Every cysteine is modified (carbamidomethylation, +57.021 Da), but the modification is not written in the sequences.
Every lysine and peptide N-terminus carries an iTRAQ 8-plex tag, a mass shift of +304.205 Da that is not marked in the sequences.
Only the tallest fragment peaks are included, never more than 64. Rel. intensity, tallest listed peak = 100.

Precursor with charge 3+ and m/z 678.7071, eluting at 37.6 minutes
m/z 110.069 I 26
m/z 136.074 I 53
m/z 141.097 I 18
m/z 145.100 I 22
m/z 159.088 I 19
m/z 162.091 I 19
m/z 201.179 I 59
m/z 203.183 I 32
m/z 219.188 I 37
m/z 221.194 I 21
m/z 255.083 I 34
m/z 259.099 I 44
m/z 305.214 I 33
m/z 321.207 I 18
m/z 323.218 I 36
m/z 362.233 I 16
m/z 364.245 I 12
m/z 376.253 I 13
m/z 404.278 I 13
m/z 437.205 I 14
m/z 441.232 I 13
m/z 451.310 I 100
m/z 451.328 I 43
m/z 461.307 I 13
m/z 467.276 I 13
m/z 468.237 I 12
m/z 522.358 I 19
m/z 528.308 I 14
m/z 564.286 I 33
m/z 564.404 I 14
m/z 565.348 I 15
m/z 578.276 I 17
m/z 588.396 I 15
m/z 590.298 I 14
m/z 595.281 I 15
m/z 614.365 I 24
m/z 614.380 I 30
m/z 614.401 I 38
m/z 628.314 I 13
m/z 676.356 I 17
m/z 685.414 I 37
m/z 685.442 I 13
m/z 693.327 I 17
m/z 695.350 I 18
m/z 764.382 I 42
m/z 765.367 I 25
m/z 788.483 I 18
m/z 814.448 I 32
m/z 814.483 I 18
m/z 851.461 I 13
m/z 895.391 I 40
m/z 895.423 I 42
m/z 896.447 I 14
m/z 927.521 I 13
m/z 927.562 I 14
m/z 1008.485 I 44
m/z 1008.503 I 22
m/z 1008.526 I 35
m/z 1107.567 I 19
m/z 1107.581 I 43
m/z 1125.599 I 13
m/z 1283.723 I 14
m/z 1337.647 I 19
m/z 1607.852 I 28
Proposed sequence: GSN[Deamidated]EAMLVIEAYK
Probability: 98%
Mods: deamidation on N3
Monoisotopic mass: 2033.0965 Da
Precursor mass error: +1.5 ppm
Bonds covered: 11 of 12
Fragment assignments: 451.310 y1 | 614.380 y2 | 685.414 y3 | 814.448 y4 | 927.562 y5 | 362.233 b1 | 564.286 b3 | 693.327 b4 | 764.382 b5 | 895.423 b6 | 1008.503 b7 | 1107.567 b8 | 136.074 Y immonium | 305.214 intact tag

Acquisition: Taxonomy: Arachis hypogaea. Sample details: run type: fraction series; material: shell; extract: high-pH reversed-phase peptide fraction; itraq channels: mixed treatment conditions. Proteins were proteolysed with trypsin. Instrument for these spectra: TripleTOF 5600.